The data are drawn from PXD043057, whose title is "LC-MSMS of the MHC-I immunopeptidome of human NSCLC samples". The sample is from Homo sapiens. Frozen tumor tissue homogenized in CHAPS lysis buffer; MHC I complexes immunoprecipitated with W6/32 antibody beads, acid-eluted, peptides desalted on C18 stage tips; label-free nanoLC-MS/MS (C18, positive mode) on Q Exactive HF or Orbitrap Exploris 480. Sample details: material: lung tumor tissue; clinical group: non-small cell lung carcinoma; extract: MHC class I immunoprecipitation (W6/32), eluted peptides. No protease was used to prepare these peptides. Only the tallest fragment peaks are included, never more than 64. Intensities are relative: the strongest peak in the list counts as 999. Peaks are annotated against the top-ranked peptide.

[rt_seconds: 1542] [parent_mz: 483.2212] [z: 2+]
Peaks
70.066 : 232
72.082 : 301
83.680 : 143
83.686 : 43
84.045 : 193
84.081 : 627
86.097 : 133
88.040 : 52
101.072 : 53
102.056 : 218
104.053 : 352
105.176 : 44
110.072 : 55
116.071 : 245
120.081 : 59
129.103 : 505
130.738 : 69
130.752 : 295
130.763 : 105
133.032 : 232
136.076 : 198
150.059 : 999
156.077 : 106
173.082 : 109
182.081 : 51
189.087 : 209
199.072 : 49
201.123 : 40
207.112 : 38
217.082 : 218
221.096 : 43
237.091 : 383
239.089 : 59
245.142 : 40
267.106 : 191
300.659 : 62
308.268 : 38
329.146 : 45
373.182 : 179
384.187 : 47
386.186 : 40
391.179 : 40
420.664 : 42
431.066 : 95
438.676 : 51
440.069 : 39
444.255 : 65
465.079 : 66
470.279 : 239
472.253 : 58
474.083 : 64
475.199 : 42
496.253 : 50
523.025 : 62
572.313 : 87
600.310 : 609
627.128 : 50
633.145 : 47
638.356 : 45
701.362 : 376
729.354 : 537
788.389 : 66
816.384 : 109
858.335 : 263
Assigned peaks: 150.059 y1+ +M | 237.091 y2+ +S | 217.082 b2+ +SE | 373.182 b3+ +R | 472.253 b4+ +V | 600.310 b5+ +Q | 300.659 b5++ | 729.354 b6+ +E | 816.384 b7+ +S | 199.072 b2-H2O+ | 189.087 a2+ | 444.255 a4+ | 572.313 a5+ | 701.362 a6+ | 788.389 a7+ | 72.082 V immonium | 84.045 E-H2O immonium | 101.072 Q immonium | 102.056 E immonium | 104.053 M immonium
Likeliest peptide: SERVQESM
Certainty: confident, 99%
Elemental formula: C37H64N12O16S | Calculated monoisotopic mass: 964.4284 Da | Share of listed intensity explained: 50% | Cleavages seen: 6 of 7 | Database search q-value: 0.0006 | Protein match: Protein Spindly (SPDL1, Q96EA4) | Organism: Homo sapiens | Order taken from the database: S1-E2